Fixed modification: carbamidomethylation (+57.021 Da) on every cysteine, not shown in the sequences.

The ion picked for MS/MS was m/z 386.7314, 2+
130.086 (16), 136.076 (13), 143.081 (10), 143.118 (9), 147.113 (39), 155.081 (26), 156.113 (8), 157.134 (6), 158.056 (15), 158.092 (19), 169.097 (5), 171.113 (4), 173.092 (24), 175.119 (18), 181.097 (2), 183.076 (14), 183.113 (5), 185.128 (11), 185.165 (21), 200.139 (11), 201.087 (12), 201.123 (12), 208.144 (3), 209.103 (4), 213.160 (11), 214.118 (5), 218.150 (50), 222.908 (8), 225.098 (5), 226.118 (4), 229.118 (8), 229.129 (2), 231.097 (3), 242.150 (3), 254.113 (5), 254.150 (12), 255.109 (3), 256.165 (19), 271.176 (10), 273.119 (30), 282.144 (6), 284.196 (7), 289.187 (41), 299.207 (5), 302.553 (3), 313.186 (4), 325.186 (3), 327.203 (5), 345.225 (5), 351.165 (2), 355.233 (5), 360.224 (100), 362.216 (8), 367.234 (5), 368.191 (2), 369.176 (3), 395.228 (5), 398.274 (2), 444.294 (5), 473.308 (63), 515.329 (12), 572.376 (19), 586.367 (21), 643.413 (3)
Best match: EAVIAAAK, 99%
Mods: none
Monoisotopic mass: 771.4491 Da
Precursor mass error: -1.0 ppm
Share of listed intensity explained: 66%
Precursor neutral mass: 771.448 Da
Order not shown by the fragments: none
Marked peaks: 130.086 [y1-NH3]; 143.081 [int AA]; 143.118 [int AV-CO]; 147.113 [y1]; 157.134 [int IA-CO]; 171.113 [int AV]; 173.092 [a2]; 183.076 [b2-H2O]; 185.128 [int IA]; 185.165 [int VI-CO]; 200.139 [y2-H2O]; 201.087 [b2]; 201.123 [y2-NH3]; 213.160 [int VI]; 214.118 [int AAA]; 218.150 [y2]; 256.165 [int IAA]; 271.176 [y3-H2O]; 282.144 [b3-H2O]; 284.196 [int AVI]; 289.187 [y3]; 327.203 [int IAAA]; 355.233 [int AVIA]; 360.224 [y4]; 395.228 [b4-H2O]; 473.308 [y5]; 572.376 [y6]; 643.413 [y7]

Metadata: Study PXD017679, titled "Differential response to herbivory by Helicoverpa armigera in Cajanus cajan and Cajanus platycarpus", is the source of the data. Sample source (organism): Cajanus cajan. Sample details: material: leaf. Proteins were digested with trypsin. Mass spectrometer: Q Exactive HF.